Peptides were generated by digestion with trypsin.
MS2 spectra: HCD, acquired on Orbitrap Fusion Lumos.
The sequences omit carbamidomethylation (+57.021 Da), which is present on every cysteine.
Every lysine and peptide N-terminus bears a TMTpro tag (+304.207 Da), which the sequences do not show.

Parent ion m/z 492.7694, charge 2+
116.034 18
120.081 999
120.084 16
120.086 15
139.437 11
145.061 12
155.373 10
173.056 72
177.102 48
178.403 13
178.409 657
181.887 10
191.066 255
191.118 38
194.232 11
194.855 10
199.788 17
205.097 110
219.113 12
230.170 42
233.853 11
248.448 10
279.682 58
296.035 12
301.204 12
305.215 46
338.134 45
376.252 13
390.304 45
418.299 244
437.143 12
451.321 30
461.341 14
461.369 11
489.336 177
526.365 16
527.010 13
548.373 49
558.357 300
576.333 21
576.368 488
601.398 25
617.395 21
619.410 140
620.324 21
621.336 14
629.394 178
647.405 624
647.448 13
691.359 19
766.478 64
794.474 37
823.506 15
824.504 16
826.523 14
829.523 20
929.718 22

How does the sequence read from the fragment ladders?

Given a precursor m/z of 492.7694 and a charge of 2+, the neutral mass equals 983.524 Da.

Series: b; read from: N-terminus; start: a proton (1.007):
b1 418.299: +417.292 = L/I with the terminal +304.21
b2 489.336: +71.037 = A
b3 576.368: +87.032 = S
b4 647.405: +71.037 = A
b5 794.474: +147.069 = F
Difference between MH+ less water and the last b ion: 172.05 = a gap consistent with D + G

Result: LASAF[172.05], incomplete where a mass is shown. I and L are not distinguished.

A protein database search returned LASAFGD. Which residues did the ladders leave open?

GD accounts for the 172.05 gap (calc. 172.048).
The peptide's calculated mass is 983.525 Da.

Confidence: fairly confident, 95%
Matched peaks:
116.034	y1-H2O
120.081	imm(F)
173.056	y2-H2O
177.102	int. FG-CO
191.066	y2
191.118	int. AF-CO
205.097	int. FG
219.113	int. AF
305.215	intact tag
338.134	y3
390.304	a1
418.299	b1
461.341	a2
489.336	b2
548.373	a3
558.357	b3-H2O
576.368	b3
619.410	a4
629.394	b4-H2O
647.405	b4
766.478	a5
794.474	b5